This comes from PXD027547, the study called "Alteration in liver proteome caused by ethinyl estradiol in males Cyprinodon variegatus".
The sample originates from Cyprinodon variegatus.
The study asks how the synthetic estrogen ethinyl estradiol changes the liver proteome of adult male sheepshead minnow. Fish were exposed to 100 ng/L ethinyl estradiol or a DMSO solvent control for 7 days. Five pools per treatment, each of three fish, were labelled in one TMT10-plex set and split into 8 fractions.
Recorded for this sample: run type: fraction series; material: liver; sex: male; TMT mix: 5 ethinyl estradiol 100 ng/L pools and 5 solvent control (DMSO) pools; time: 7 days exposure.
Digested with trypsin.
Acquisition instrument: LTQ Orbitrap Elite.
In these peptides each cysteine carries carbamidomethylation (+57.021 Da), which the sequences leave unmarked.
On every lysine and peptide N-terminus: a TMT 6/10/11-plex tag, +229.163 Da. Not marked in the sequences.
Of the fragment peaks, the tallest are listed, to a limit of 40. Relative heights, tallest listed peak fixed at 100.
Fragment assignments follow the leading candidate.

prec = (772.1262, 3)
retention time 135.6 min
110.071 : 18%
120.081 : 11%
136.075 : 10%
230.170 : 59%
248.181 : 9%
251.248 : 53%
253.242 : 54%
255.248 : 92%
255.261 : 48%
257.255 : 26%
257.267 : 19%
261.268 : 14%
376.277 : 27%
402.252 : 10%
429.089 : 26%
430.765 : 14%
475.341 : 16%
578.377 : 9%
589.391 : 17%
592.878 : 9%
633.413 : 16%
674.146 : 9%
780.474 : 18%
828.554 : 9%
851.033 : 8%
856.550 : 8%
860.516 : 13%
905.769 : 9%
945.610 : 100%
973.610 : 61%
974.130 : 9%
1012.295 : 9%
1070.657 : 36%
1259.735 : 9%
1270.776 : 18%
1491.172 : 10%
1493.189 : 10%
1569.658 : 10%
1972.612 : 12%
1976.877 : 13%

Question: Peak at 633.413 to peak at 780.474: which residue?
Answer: The gap amounts to 147.061; the matching residue is phenylalanine (F) at residue mass 147.068.

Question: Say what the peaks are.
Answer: y1 +K at 376.277; y2 +V at 475.341; y4 +SA at 633.413; y5 +F at 780.474; b3++ +DKT at 402.252; b4 +G at 860.516; b4++ at 430.765; b5 +L at 973.610; b6 +P at 1070.657; b8 +IS at 1270.776; a5 at 945.610; Imm-F at 120.081; Imm-Y at 136.075; tag ion at 230.170

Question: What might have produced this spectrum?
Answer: DKTGLPISTYFSAVK
Estimated confidence: secure